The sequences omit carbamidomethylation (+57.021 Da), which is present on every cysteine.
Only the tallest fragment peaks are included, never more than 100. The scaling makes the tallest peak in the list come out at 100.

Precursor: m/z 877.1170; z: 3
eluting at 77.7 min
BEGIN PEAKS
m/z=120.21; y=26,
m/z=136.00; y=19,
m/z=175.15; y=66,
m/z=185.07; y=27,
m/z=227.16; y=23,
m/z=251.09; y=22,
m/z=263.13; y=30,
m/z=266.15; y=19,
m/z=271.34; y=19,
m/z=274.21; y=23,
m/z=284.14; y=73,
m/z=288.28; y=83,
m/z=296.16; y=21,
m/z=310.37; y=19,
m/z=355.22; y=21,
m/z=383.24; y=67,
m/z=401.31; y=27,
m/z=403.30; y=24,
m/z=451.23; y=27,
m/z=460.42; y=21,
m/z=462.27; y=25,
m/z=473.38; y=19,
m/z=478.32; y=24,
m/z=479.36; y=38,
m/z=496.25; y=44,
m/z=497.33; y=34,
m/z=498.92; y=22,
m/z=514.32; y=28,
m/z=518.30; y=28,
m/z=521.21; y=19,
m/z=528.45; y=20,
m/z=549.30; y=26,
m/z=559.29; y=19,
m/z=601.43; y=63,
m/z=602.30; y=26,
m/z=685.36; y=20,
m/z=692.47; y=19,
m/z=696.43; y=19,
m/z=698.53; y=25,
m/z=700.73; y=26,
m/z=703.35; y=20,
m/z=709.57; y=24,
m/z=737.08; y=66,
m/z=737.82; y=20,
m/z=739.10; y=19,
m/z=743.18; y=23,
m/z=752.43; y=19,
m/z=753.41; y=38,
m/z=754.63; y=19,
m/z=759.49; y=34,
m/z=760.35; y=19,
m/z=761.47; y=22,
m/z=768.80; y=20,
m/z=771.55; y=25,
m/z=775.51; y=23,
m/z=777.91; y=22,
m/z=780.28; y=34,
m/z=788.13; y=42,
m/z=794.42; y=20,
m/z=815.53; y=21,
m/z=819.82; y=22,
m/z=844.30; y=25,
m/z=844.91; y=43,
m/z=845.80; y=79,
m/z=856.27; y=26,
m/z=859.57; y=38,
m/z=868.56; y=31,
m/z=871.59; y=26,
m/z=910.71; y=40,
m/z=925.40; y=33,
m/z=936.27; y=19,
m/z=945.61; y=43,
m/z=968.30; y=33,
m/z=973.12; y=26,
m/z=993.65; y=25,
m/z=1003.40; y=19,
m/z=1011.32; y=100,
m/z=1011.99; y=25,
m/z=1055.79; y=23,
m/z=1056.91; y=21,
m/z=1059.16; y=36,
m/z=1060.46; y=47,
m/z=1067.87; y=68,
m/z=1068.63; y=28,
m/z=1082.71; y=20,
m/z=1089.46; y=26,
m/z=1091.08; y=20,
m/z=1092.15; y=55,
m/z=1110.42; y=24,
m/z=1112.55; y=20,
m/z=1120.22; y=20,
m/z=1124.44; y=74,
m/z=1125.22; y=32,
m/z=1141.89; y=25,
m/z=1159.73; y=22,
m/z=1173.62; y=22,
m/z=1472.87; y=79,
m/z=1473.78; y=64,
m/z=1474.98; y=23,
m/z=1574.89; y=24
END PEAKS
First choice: SPVVLLSNM(ox)VTPSEVDGELKDEVR
How sure: almost certain
Alternative assignments: none
Mods: oxidation on M9
Precursor error: -0.9 ppm
Explained intensity: 36%
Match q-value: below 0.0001
Neutral mass: 2628.329 Da
Order taken from the database: S1-P2, M9-T11, P12-E14, G17-E18, L19-K20
Assignments:
y(18) 2+	1011.32
y(13)	1472.87
y(20) 2+	1124.44
b(3)	284.14
y(19) 2+	1067.87
b(4)	383.24
y(13) 2+	737.08
y(1)	175.15
y(13) 13C	1473.78
y(9)	1060.46
b(5)	496.25
y(8)	945.61
y(16) 2+	910.71
y(6)	759.49
y(4)	518.30
b(2)	185.07
b(5)-H2O	478.32
y(3)	403.30
y(2)	274.21
y(10)	1159.73
y(21) 2+	1173.62
a(4)	355.22
b(7)	696.43
y(6) 13C	760.35
b(3)-H2O	266.15
b(18) 2+	936.27
y(8) 2+	473.38

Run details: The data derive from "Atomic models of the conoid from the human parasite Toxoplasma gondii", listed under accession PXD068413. This one is from Toxoplasma gondii. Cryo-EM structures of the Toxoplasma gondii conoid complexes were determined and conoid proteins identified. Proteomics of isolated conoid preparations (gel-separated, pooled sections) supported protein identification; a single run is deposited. Proteins were proteolysed with trypsin. Source instrument: Orbitrap Eclipse. Fragments were measured at unit resolution, so match them within 0.5 m/z.